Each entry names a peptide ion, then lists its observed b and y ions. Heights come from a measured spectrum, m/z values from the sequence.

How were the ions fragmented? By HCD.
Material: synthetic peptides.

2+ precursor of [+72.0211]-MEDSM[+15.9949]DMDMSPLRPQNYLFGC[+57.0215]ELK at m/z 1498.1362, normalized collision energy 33
[147.113, 81] "y(1)";[260.197, 68] "y(2)";[389.239, 73] "y(3)";[606.292, 100] "y(5)"

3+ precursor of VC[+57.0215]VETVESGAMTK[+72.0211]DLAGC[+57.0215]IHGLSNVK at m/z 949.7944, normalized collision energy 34
[147.113, 60] "y(1)";[246.181, 17] "y(2)";[360.224, 23] "y(3)";[447.256, 46] "y(4)";[560.340, 15] "y(5)";
[617.362, 100] "y(6)";[754.421, 98] "y(7)";[867.505, 27] "y(8)";[972.487, 8] "y(18)++";[1084.557, 23] "y(10)"

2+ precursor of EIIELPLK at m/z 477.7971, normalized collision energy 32
[147.113, 54] "y(1)";[243.134, 42] "b(2)";[260.197, 39] "y(2)";[300.192, 1] "y(5)++";[356.218, 4] "b(3)";
[356.734, 9] "y(6)++";[357.250, 100] "y(3)";[470.334, 65] "y(4)";[485.261, 3] "b(4)";[599.376, 62] "y(5)";
[695.397, 1] "b(6)";[712.460, 63] "y(6)";[825.544, 1] "y(7)"

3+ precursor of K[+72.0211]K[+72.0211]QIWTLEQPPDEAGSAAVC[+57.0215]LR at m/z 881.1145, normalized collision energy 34
[175.119, 95] "y(1)";[201.123, 31] "b(2)++";[288.203, 18] "y(2)";[401.239, 100] "b(2)";[465.258, 14] "b(6)++";
[529.298, 92] "b(3)";[642.382, 85] "b(4)";[828.461, 38] "b(5)";[833.430, 41] "y(8)";[929.509, 51] "b(6)";
[1299.694, 36] "b(9)"

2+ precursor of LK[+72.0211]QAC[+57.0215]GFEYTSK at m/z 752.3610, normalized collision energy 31
[147.113, 15] "y(1)";[234.145, 32] "y(2)";[314.207, 100] "b(2)";[335.193, 27] "y(3)";[442.266, 27] "b(3)";
[498.256, 30] "y(4)";[513.303, 12] "b(4)";[627.298, 15] "y(5)";[673.334, 4] "b(5)";[695.819, 2] "y(11)++";
[730.355, 1] "b(6)";[774.367, 6] "y(6)";[831.388, 24] "y(7)";[877.424, 1] "b(7)"

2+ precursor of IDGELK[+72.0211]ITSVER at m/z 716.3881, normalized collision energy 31
[175.119, 94] "y(1)";[229.118, 49] "b(2)";[286.140, 33] "b(3)";[304.162, 16] "y(2)";[403.230, 13] "y(3)";
[415.182, 62] "b(4)";[490.262, 39] "y(4)";[528.266, 10] "b(5)";[591.310, 94] "y(5)";[629.332, 2] "b(11)++";
[704.394, 100] "y(6)";[728.383, 4] "b(6)";[904.510, 52] "y(7)";[1017.594, 23] "y(8)";[1257.657, 1] "b(11)";
[1318.685, 3] "y(11)"

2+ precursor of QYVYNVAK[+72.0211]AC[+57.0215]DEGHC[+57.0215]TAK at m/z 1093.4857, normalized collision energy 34
[292.129, 82] "b(2)";[391.198, 100] "b(3)";[673.309, 24] "y(6)";[1518.667, 28] "y(13)"

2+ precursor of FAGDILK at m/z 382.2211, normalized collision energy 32
[147.113, 32] "y(1)";[219.113, 23] "b(2)";[260.197, 32] "y(2)";[276.134, 1] "b(3)";[373.281, 16] "y(3)";
[391.161, 5] "b(4)";[488.308, 3] "y(4)";[504.245, 3] "b(5)";[545.329, 89] "y(5)";[616.366, 100] "y(6)"

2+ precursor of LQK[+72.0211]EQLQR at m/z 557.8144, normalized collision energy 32
[175.119, 31] "y(1)";[242.150, 37] "b(2)";[303.178, 18] "y(2)";[337.185, 1] "y(5)++";[406.729, 1] "b(6)++";
[416.262, 14] "y(3)";[437.243, 7] "y(6)++";[442.266, 14] "b(3)";[501.272, 8] "y(7)++";[544.320, 22] "y(4)";
[571.309, 4] "b(4)";[673.363, 46] "y(5)";[699.367, 3] "b(5)";[873.479, 100] "y(6)";[940.510, 1] "b(7)";
[1001.537, 7] "y(7)"

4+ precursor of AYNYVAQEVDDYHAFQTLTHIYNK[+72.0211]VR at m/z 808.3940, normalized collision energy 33
[175.119, 33] "y(1)";[235.108, 68] "b(2)";[274.187, 8] "y(2)";[349.151, 84] "b(3)";[474.303, 5] "y(3)";
[482.268, 2] "y(11)+++";[501.280, 25] "y(7)++";[512.214, 33] "b(4)";[551.804, 11] "y(8)++";[588.346, 20] "y(4)";
[600.657, 5] "y(14)+++";[608.346, 4] "y(9)++";[611.282, 8] "b(5)";[655.011, 5] "y(15)+++";[658.870, 6] "y(10)++";
[693.353, 8] "y(16)+++";[722.899, 5] "y(11)++";[731.696, 5] "y(17)+++";[751.410, 100] "y(5)";[764.718, 14] "y(18)+++";
[796.433, 19] "y(12)++";[807.733, 12] "y(19)+++";[810.378, 3] "b(7)";[831.952, 33] "y(13)++";[850.419, 6] "y(20)+++";
[864.494, 65] "y(6)";[874.098, 30] "y(21)+++";[900.481, 46] "y(14)++";[907.121, 6] "y(22)+++";[939.421, 24] "b(8)";
[982.013, 41] "y(15)++";[1001.553, 58] "y(7)";[1039.526, 26] "y(16)++";[1097.040, 62] "y(17)++";[1102.600, 52] "y(8)";
[1146.574, 42] "y(18)++";[1211.095, 51] "y(19)++";[1215.684, 19] "y(9)";[1275.125, 11] "y(20)++";[1310.643, 30] "y(21)++";
[1316.732, 25] "y(10)";[1360.177, 7] "y(22)++";[1444.791, 18] "y(11)";[1591.859, 22] "y(12)";[1662.896, 17] "y(13)";
[1799.955, 5] "y(14)"

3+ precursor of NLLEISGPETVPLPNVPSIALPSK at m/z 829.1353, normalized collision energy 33
[147.113, 5] "y(1)";[228.134, 31] "b(2)";[234.145, 5] "y(2)";[331.198, 49] "y(3)";[341.218, 29] "b(3)";
[406.747, 9] "y(8)++";[444.282, 11] "y(4)";[456.282, 1] "y(9)++";[470.261, 38] "b(4)";[515.319, 10] "y(5)";
[561.830, 26] "y(11)++";[583.345, 12] "b(5)";[618.372, 1] "y(12)++";[628.403, 4] "y(6)";[666.898, 2] "y(13)++";
[670.377, 7] "b(6)";[715.435, 7] "y(7)";[716.432, 3] "y(14)++";[727.398, 4] "b(7)";[812.488, 100] "y(8)";
[824.451, 1] "b(8)";[911.556, 13] "y(9)";[953.494, 5] "b(9)";[1008.572, 1] "y(20)++";[1025.599, 10] "y(10)";
[1054.542, 6] "b(10)";[1122.652, 76] "y(11)";[1153.610, 6] "b(11)";[1235.736, 5] "y(12)";[1332.789, 63] "y(13)";
[1363.747, 1] "b(13)";[1431.857, 1] "y(14)";[1532.905, 1] "y(15)"

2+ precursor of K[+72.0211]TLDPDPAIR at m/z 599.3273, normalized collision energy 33
[175.119, 14] "y(1)";[288.203, 10] "y(2)";[302.171, 21] "b(2)";[334.690, 2] "y(6)++";[415.255, 6] "b(3)";
[456.293, 100] "y(4)";[512.271, 2] "b(9)++";[530.282, 10] "b(4)";[571.320, 1] "y(5)";[668.373, 69] "y(6)";
[742.362, 1] "b(6)";[783.400, 15] "y(7)";[896.484, 22] "y(8)";[997.531, 12] "y(9)"

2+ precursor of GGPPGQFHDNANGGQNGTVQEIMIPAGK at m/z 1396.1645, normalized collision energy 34
[204.134, 16] "y(2)";[275.171, 12] "y(3)";[372.224, 100] "y(4)";[485.308, 13] "y(5)";[893.390, 6] "b(9)";
[1078.470, 7] "b(11)"